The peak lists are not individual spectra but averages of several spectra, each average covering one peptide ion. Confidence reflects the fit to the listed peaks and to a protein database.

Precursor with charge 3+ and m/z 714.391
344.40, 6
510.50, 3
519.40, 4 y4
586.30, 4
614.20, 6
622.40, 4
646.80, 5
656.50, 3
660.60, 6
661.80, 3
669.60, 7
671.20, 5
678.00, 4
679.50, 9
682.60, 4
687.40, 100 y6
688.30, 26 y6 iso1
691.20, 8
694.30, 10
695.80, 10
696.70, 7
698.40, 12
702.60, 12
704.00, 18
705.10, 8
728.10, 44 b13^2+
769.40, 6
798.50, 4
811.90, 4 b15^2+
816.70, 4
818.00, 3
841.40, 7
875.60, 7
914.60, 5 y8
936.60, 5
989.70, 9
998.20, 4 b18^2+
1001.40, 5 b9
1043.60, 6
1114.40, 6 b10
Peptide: AINLNC(cam)FPALLNIPAPQFK
Assignment confidence: 0.90
Modifications: carbamidomethylation on C6
Intensity explained: 49%
Order not shown by the fragments: A1-A9, N12-I13, P14-A15, P16-F18

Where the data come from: The specimen is from Schizosaccharomyces pombe. Fragmentation mode: CID. Low-resolution MS/MS; allow 0.5 m/z on fragment masses.